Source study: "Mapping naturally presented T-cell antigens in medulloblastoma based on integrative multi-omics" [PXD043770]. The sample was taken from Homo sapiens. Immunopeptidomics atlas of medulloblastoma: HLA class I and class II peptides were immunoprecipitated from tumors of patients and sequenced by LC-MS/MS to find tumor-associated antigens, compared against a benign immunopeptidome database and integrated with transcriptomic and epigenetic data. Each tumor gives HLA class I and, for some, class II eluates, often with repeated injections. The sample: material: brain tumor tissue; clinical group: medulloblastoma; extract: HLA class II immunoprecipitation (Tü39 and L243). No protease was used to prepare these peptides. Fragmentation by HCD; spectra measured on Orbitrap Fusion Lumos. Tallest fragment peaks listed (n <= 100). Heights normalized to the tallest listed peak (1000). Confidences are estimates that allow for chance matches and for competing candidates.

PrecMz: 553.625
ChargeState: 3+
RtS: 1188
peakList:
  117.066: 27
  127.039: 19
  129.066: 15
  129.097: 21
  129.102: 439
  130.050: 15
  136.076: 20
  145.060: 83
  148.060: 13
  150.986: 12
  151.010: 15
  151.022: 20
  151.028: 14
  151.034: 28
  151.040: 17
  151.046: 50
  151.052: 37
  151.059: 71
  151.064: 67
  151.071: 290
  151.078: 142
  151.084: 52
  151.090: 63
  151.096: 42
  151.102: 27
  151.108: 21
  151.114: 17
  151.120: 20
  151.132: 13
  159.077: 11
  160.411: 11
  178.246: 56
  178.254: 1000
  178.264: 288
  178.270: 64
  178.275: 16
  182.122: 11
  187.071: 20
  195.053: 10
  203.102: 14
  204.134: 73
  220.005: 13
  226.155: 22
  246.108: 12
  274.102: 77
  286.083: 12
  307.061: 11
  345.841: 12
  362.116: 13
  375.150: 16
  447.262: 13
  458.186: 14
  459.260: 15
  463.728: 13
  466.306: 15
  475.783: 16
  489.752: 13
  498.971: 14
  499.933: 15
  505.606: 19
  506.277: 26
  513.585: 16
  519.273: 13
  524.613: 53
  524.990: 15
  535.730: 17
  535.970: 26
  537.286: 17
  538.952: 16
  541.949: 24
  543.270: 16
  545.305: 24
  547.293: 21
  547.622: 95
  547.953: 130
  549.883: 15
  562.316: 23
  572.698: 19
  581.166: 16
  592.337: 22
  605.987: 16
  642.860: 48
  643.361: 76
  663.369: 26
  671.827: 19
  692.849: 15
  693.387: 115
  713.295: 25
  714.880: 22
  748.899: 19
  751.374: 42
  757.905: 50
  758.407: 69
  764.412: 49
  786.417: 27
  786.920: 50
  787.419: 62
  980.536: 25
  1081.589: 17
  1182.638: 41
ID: SGETTYKKTTSSALKG (high, 99%)
PTMs: none; Formula: C70H119N19O27; Explained intensity: 24%; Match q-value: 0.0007; Observed mass: 1657.853 Da; Order not fixed by the main ion series: Y6-K8, S11-A13, K15-G16
Fragment ions:
a2: 117.066
Imm-Y: 136.076
b2: 145.060
y2: 204.134
a3: 246.108
b3: 274.102
b4: 375.150
b5-H2O: 458.186
b9-H2O++: 489.752
y14+++: 505.606
y15+++: 524.613
precursor-H2O+++: 547.622
precursor-NH3+++: 547.953
y6: 562.316
y11++: 592.337
y12++: 642.860
y7: 663.369
b13++: 671.827
y13++: 693.387
y14-H2O++: 748.899
y14++: 757.905
y14++ isotope: 758.407
y8: 764.412
y15++: 786.417
y15++ isotope: 786.920
y15++ 2nd isotope: 787.419